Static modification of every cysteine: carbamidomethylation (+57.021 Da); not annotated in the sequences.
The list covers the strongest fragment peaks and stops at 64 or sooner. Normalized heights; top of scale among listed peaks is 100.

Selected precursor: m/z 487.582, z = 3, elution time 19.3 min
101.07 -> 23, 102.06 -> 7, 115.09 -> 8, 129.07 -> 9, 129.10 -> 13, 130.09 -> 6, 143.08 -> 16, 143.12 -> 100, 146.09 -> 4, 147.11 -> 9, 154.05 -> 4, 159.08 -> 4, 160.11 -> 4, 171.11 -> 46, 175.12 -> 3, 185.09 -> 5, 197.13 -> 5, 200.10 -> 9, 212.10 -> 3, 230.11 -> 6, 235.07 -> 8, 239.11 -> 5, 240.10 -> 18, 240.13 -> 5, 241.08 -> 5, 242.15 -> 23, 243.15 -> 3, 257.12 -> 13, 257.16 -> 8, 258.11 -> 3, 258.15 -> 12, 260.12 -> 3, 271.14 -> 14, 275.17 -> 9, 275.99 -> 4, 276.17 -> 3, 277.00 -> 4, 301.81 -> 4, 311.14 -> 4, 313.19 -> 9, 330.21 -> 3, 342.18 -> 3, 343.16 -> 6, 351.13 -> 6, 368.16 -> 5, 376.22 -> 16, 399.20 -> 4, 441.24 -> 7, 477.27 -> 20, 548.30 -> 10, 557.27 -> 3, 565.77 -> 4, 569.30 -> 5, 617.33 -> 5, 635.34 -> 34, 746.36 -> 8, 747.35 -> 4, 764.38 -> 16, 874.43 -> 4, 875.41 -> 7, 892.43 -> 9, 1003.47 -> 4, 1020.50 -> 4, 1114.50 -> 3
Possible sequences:
  AVAAQQQESATTQK	confident
Mods: none; Explained intensity: 83%; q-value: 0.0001; Protein: Short-wave-sensitive opsin 1 (Opn1sw, P51491); Location: 227-240; Organism: Mus musculus; Order not fixed by the main ion series: A1-V2
What each peak is:
a2: 143.12
b2: 171.11
y6: 635.34
b3: 242.15
imm(Q): 101.07
y4: 477.27
internal-QE-H2O: 240.10
y7: 764.38
y3: 376.22
internal-AA: 143.08
internal-AAQ: 271.14
internal-QQ: 257.12
y1-H2O: 129.10
y2-NH3: 258.15
y5: 548.30
y8: 892.43
b4: 313.19
internal-AQ: 200.10
y2: 275.17
y1: 147.11
internal-AA-CO: 115.09
y7-H2O: 746.36
y2-H2O: 257.16
imm(E): 102.06
y8-NH3: 875.41
b5: 441.24
internal-TQ: 230.11
y1-NH3: 130.09
b6: 569.30
y6-H2O: 617.33
y9-NH3: 1003.47
y9: 1020.50
y8-H2O: 874.43
y10-H2O++: 565.77
y7-NH3: 747.35
internal-SA: 159.08
internal-AAQQ: 399.20
internal-QE: 258.11
internal-SAT: 260.12
internal-TQ-H2O: 212.10

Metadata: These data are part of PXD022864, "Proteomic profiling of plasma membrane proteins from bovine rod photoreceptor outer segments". Organisms in this study: Bos taurus and Mus musculus. Sample conditions: material: retina serial section; section number: 3. Protein digestion was performed with trypsin. Fragment spectra were generated by HCD and measured on Q Exactive HF.